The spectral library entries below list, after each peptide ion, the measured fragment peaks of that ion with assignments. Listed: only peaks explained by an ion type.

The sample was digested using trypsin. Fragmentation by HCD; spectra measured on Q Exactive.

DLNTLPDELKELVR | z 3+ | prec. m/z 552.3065
(175.119,10) y1+
(183.149,3) int. LP-CO
(187.144,6) int. TL-CO
(188.102,5) int. NT-CO
(197.128,3) int. TL-H2O
(198.087,5) int. NT-H2O
(201.123,100) a2+
(211.144,4) int. LP
(213.086,5) int. PD
(215.139,4) int. TL
(216.098,15) int. NT
(228.134,4) int. LN
(229.118,17) b2+
(243.134,3) int. EL
(311.171,7) int. LNT-H2O
(329.182,3) int. LNT
(342.130,3) int. PDE
(343.164,3) b3+
(387.271,3) y3+
(426.197,3) b4-H2O+
(434.765,3) y7-H2O++
(443.772,3) y7++
(444.209,4) b4+
(455.213,3) int. LPDE
(501.284,3) y8++
(516.315,7) y4+
(540.807,3) y9-H2O++
(549.811,61) y9++
(606.352,15) y10++
(644.409,8) y5+
(656.880,6) y11++
(704.896,3) y12-H2O++
(705.389,13) y12-NH3++
(713.897,12) y12++
(757.490,4) y6+
(886.532,4) y7+
(1001.562,4) y8+
(1098.614,38) y9+
Match probability: 99%

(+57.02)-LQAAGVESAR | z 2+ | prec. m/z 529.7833
(84.045,9) imm. E-H2O
(86.097,16) imm. L/I
(101.071,17) imm. Q
(102.055,5) imm. E
(129.066,4) int. AG
(143.118,100) a1+
(172.108,16) int. QA-CO
(175.119,18) y1+
(200.103,17) int. QA
(271.176,6) a2+
(299.171,23) b2+
(333.188,6) y3+
(370.209,10) b3+
(435.726,6) y9-H2O++
(462.234,6) y4+
(618.321,21) y6+
(689.357,24) y7+
(760.393,62) y8+
(871.432,9) y9-NH3+
(888.455,16) y9+
Match probability: 85%

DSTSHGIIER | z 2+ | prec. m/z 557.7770
(84.045,28) imm. E-H2O
(86.097,73) imm. L/I
(102.055,25) imm. E
(110.072,81) imm. H
(112.087,17) imm. R-NH3
(158.092,23) y1-NH3+
(175.119,100) y1+
(286.103,14) b3-H2O+
(304.162,11) y2+
(362.708,43) y6++
(406.224,19) y7++
(417.244,12) y3+
(456.747,26) y8++
(548.772,37) precursor-H2O++
(587.351,52) y5+
(724.409,21) y6+
(811.443,18) y7+
Match probability: 99%